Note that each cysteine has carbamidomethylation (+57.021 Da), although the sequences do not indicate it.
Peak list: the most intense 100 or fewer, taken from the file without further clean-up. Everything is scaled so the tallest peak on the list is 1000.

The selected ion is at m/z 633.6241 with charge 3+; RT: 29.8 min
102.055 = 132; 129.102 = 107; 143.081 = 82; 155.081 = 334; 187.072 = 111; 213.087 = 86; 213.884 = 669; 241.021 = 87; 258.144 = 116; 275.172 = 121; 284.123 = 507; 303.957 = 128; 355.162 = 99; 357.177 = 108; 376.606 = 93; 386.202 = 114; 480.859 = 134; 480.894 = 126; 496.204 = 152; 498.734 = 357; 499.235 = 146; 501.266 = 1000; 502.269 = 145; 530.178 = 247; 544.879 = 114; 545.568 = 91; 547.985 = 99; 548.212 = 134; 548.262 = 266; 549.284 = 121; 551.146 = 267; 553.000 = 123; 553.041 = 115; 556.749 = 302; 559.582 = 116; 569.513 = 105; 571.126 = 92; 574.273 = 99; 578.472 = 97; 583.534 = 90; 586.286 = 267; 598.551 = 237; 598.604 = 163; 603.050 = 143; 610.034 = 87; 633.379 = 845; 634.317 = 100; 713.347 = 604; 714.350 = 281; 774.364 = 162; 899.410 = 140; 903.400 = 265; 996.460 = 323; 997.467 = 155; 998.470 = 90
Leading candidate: STEKQEAEPGEPDPEQK - 90%
Mods: none
Monoisotopic mass: 1897.8541 Da
Share of listed intensity explained: 45%
Bonds covered: 6 of 16
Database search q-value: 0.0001
Residues whose order the peaks leave open: S1-A7, G10-E11, P12-D13, P14-E15, Q16-K17
Explained peaks:
102.055 imm. E
129.102 y1-H2O+
258.144 y2-NH3+
275.172 y2+
284.123 internal EPG
355.162 internal PEQ
357.177 y6++
386.202 y3-H2O+
496.204 internal PGEPD
498.734 y9++
499.235 y9++ isotope
501.266 y4+
502.269 y4+ isotope
713.347 y6+
714.350 y6+ isotope
774.364 b7+
899.410 y8+
903.400 b8+
996.460 y9+
997.467 y9+ isotope
998.470 y9+ 2nd isotope

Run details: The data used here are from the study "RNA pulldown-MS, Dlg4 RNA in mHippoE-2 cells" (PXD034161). This sample is of Mus musculus origin. The sample: strain: mHippoE-2; material: hippocampal cell line lysate; extract: RNA pulldown, streptavidin-agarose, biotin elution. The protease used was trypsin. Instrument: Q Exactive HF.